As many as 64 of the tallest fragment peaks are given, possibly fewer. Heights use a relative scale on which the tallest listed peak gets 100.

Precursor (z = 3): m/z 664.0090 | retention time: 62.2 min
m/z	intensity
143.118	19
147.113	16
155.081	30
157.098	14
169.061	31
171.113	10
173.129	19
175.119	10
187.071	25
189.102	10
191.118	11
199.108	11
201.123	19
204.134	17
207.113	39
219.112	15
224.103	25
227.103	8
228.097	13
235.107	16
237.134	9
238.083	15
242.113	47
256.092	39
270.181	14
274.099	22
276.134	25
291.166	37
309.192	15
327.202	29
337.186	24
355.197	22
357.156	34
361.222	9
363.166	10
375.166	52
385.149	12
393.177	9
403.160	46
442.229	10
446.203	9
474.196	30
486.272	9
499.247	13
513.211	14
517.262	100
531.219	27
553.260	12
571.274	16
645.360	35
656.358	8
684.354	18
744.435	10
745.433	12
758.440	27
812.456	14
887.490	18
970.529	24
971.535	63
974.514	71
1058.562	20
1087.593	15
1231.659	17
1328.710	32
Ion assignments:
147.113,y1+ +K
204.134,y2+ +G
291.166,y3+ +S
517.262,y5+ +PE
645.360,y6+ +K
758.440,y7+ +I
887.490,y8+ +E
974.514,y9+ +S
1087.593,y10+ +I
1231.659,y12+ +GS
1328.710,y13+ +P
187.071,b2+ +EG
274.099,b3+ +S
499.247,y5-H2O+
169.061,b2-H2O+
256.092,b3-H2O+
403.160,b4-H2O+
474.196,b5-H2O+
531.219,b6-H2O+
143.118,GL-CO internal
155.081,PG internal
171.113,GL internal
173.129,SI-CO internal
191.118,FA-CO internal
199.108,PE-CO internal
201.123,SI internal
207.113,SF-CO internal
219.112,FA internal
224.103,PGS-H2O internal
227.103,PE internal
235.107,SF internal
242.113,PGS internal
276.134,FAG internal
337.186,KPE-H2O internal
355.197,KPE internal
363.166,GSFA internal
442.229,KPES internal
571.274,PGSISE internal
Call: EGSFAGLPGSISEIKPESGK (firm)
Modifications: none
Chemical formula: C87H140N22O31
Precursor error: -0.2 ppm
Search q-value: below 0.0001
Precursor neutral mass: 1989.005 Da

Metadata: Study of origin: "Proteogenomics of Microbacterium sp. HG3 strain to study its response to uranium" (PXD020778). Sample organism: Microbacterium sp. Conditions of this sample: strain: HG3. The digestion used trypsin. Source instrument: Q Exactive HF.